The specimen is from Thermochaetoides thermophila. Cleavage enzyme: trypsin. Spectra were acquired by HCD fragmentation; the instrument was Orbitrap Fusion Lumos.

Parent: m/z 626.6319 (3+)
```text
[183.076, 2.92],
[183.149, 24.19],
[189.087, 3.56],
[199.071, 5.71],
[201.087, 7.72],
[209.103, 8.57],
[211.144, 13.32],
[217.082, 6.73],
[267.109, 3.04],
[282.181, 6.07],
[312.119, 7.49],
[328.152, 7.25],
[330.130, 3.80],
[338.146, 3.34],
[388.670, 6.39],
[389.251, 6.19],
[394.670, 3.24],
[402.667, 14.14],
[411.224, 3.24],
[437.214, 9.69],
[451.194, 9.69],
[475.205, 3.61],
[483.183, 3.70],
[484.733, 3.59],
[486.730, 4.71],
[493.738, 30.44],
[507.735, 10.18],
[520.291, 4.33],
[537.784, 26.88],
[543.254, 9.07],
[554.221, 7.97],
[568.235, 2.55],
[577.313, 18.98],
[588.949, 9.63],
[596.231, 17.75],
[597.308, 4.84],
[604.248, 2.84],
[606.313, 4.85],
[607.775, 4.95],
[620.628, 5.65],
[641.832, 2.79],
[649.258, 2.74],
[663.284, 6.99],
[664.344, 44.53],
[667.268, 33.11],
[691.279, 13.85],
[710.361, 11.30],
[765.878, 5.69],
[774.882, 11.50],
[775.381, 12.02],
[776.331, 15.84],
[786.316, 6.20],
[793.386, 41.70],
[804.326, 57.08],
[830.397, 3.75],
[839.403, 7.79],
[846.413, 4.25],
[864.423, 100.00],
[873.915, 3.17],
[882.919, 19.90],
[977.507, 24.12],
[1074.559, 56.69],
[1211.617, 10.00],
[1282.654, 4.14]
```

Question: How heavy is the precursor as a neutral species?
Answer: The value is 1876.874 Da, the product of (m/z − 1.00728) and 3.

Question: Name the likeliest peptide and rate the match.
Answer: [Acetyl]-ASEEHAHPLAESGMTIR - 99%

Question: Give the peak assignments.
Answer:
m/z 864.423: y8
m/z 804.326: b7
m/z 1074.559: y10
m/z 664.344: y6
m/z 793.386: y7
m/z 667.268: b6
m/z 537.784: y10++
m/z 183.149: int(PL-CO)
m/z 977.507: y9
m/z 882.919: y16++
m/z 577.313: y5
m/z 596.231: b5
m/z 776.331: a7
m/z 402.667: b7++
m/z 211.144: int(PL)
m/z 775.381: y7-H2O
m/z 774.882: y14++
m/z 710.361: y13++
m/z 507.735: b9++
m/z 1211.617: y11
m/z 451.194: b8++
m/z 588.949: y16+++
m/z 543.254: b10++
m/z 209.103: int(HA)
m/z 839.403: y15++
m/z 201.087: b2
m/z 312.119: b3-H2O
m/z 217.082: int(SE)
m/z 786.316: b7-H2O
m/z 389.251: y3
m/z 282.181: int(PLA)
m/z 199.071: int(SE-H2O)
m/z 765.878: y14-H2O++
m/z 620.628: prec-H2O+++
m/z 607.775: b11++
m/z 606.313: y11++
m/z 597.308: y11-H2O++
m/z 520.291: y4
m/z 846.413: y8-H2O
m/z 1282.654: y12
m/z 330.130: b3
m/z 830.397: y15-H2O++
m/z 483.183: int(SEEH)
m/z 475.205: int(EHAH)
m/z 189.087: int(SE-CO)
m/z 338.146: int(EHA)
m/z 411.224: int(PLAE)
m/z 873.915: y16-H2O++
m/z 267.109: int(EH)
m/z 183.076: b2-H2O
m/z 641.832: y12++
m/z 649.258: b6-H2O
m/z 568.235: a5